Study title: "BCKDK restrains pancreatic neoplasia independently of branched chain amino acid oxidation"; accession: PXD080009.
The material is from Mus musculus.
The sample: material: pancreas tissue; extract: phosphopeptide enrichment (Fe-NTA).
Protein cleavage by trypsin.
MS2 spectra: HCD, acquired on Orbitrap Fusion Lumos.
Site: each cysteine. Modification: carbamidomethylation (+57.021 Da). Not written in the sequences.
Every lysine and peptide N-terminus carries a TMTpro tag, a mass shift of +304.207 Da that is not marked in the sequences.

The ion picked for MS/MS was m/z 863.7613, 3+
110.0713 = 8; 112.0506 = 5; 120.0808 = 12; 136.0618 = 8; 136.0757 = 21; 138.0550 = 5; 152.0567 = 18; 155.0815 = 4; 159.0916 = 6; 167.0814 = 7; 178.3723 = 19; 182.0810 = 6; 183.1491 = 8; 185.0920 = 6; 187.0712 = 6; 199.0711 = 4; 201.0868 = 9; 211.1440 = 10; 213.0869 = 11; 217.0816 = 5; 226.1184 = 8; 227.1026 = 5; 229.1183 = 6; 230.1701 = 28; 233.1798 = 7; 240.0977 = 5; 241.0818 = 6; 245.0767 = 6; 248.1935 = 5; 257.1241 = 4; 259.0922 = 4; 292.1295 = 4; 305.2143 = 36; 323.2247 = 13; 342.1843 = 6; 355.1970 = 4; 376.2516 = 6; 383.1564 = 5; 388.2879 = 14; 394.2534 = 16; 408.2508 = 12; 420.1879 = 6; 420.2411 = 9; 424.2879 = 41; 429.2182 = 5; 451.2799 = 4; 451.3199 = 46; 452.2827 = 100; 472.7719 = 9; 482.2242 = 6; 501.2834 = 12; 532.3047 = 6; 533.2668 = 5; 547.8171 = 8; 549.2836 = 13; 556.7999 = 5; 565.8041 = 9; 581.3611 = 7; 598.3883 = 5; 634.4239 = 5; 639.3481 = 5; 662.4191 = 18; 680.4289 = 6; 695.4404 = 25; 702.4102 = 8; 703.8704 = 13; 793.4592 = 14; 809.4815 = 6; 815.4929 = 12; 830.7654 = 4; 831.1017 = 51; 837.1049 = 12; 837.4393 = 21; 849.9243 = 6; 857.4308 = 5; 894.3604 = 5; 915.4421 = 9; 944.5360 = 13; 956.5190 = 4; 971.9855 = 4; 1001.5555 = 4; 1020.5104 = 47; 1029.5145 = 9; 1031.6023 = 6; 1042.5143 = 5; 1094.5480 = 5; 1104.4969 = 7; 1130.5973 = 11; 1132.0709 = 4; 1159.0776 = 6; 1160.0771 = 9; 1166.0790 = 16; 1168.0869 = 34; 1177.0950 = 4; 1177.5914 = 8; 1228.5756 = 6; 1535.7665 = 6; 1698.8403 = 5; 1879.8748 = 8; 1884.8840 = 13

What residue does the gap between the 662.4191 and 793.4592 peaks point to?
The gap comes to 131.0401. The residue that fits is methionine (M), residue mass 131.0405.

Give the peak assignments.
b1 452.28, precursor-H3PO4^3 831.10, y14-H3PO4^2 1020.51, y1 451.32, a1 424.29, intact tag 305.21, y3 695.44, Y immonium 136.08, b3 662.42, b4 793.46, y9-H3PO4^2 703.87, F immonium 120.08, internal PL 211.14, y12-H3PO4^2 915.44, y6^2 547.82, internal PL-CO 183.15, y2-NH3 581.36, y11-H3PO4^2 849.92, internal EE-H2O 241.08, y4 809.48, internal PLM 342.18, y10-H3PO4 1535.77, y11-H3PO4 1698.84, y2 598.39, y8-H3PO4^2 639.35, a3 634.42, internal EE 259.09, y13-H3PO4^2 971.99, b5 956.52

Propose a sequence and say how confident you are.
  FPLMYEENS(ph)RENPFK (near certain, 99%)

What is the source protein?
Secretogranin-2 (Scg2, Q03517), residues 168 to 182.

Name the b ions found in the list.
b1, b3, b4 and b5.

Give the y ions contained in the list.
y1, y2, y3, y4 and y6.

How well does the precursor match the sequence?
That is an error of -0.4 ppm, since the calculated m/z is 863.7617.